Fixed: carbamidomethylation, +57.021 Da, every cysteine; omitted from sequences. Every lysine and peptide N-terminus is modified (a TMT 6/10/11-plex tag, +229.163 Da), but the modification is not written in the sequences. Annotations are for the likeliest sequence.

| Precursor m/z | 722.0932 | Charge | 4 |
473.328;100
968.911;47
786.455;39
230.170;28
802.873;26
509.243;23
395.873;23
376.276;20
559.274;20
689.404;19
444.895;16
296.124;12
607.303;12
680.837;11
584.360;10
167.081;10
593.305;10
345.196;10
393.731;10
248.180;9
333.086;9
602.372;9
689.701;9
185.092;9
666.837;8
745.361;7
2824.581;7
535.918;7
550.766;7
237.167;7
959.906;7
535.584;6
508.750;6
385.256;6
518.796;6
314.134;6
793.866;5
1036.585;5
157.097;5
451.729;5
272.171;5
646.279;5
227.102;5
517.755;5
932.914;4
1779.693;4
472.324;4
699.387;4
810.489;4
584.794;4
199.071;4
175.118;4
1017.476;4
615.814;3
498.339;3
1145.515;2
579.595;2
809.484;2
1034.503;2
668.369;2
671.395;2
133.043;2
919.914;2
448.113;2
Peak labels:
immonium C(cam)	133.043
cleaved tag	230.170
y2^2	237.167
int(PSE-H2O)	296.124
int(PSE)	314.134
int(DCG)	333.086
b1	345.196
y1	376.276
y5^2	393.731
int(DCGD)	448.113
b6^2	451.729
y2	473.328
b7^2	509.243
y3-H2O	584.360
y3	602.372
y4-H2O	671.395
y4	689.404
y5	786.455
b7	1017.476
Assignment: DSAQRDDM[Oxidation]IFEDCGDVPSEPK
Reliability: 0.90
Alternative assignments: none close
Mods: oxidation on M8; Theoretical neutral mass: 2884.3261 Da; Error: +6.1 ppm; Matched intensity: 47%; Backbone bonds with an ion: 8 of 20; From protein: Sodium/potassium-transporting ATPase subunit beta-1 (ATP1B1, P05026); Protein positions: 114-134; Protein's organism: Homo sapiens; Neutral mass: 2884.344 Da; Residues the ladder does not order: S2-D6, M8-V16

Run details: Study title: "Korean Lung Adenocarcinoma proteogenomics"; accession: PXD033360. The sample was taken from Homo sapiens. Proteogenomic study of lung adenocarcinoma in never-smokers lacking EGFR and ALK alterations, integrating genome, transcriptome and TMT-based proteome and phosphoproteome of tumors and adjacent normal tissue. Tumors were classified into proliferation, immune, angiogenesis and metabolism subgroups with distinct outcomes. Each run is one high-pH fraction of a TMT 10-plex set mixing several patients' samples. Peptides were generated by digestion with trypsin. Acquired on Q Exactive with HCD.